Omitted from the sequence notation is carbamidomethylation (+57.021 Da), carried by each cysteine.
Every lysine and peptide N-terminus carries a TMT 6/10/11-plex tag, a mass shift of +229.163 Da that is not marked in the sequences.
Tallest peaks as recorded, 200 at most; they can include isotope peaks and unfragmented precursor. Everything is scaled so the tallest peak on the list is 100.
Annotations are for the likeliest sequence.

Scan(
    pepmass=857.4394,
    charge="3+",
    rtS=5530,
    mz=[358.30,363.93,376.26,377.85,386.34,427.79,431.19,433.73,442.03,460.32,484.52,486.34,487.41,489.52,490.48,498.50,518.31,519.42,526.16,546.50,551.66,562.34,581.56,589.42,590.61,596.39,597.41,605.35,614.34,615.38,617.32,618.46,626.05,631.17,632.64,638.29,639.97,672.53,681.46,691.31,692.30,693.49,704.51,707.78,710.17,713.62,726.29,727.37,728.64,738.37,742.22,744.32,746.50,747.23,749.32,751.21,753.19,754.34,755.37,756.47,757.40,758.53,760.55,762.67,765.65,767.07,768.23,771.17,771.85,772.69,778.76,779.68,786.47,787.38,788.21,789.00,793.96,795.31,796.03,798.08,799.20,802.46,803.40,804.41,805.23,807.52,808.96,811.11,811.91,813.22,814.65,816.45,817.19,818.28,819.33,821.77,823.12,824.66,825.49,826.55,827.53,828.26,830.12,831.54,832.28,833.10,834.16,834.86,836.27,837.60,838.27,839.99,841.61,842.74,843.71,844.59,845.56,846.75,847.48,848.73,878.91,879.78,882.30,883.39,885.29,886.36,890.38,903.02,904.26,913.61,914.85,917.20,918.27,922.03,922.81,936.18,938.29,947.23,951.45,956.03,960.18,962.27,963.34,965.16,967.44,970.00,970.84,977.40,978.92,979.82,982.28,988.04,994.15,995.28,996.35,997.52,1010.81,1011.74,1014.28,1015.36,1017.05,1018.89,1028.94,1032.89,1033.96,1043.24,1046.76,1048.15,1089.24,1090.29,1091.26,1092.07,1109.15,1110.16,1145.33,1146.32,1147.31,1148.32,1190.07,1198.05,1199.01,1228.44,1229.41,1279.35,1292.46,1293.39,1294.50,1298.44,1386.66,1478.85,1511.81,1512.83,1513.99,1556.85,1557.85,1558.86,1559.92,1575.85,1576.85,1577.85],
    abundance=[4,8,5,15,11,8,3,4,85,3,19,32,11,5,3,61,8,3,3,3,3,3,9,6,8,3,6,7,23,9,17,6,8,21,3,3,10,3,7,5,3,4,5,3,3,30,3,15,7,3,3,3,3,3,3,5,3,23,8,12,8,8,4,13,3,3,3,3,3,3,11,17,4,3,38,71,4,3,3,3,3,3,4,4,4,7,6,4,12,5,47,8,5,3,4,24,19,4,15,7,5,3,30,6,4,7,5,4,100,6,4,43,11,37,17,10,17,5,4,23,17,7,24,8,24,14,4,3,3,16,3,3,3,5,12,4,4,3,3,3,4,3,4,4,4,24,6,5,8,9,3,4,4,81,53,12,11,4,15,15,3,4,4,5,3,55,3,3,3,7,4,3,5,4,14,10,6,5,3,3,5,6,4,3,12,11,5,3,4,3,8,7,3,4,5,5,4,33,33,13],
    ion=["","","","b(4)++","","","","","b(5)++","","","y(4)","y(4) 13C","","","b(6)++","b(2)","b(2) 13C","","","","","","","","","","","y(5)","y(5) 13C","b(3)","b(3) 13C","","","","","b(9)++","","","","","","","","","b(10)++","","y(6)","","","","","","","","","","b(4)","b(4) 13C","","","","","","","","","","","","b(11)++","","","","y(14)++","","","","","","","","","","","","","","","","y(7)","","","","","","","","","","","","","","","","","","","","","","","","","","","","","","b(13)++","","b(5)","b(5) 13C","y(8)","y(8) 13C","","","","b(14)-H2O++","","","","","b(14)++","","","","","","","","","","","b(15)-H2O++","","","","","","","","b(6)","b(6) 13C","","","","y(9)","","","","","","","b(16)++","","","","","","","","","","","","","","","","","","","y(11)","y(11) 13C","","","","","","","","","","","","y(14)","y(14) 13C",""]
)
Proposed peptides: {"QCVHQIPSVM[Oxidation]MEASIQPITR": 0.90, "QCVHQIPSVMM[Oxidation]EASIQPITR": 0.05}
Modifications: oxidation on M10; Molecular formula: C106[13C]4H185N30[15N]O33S3; Share of listed intensity explained: 43%; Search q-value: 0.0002; Protein match: Activating signal cointegrator 1 complex subunit 3 (ASCC3, Q8N3C0); Residues: 1174-1193

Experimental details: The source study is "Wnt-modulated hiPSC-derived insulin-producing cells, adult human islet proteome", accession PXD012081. Taxonomy: Homo sapiens. Recorded for this sample: run type: fraction series; material: hiPSC-derived pancreatic endocrine cells and adult pancreatic islets (mixed in TMT pool); extract: basic pH reversed-phase peptide fraction. Cleavage enzyme: trypsin. MS2 spectra: CID, acquired on Orbitrap Fusion. The fragment scans are low resolution (about ±0.5 m/z).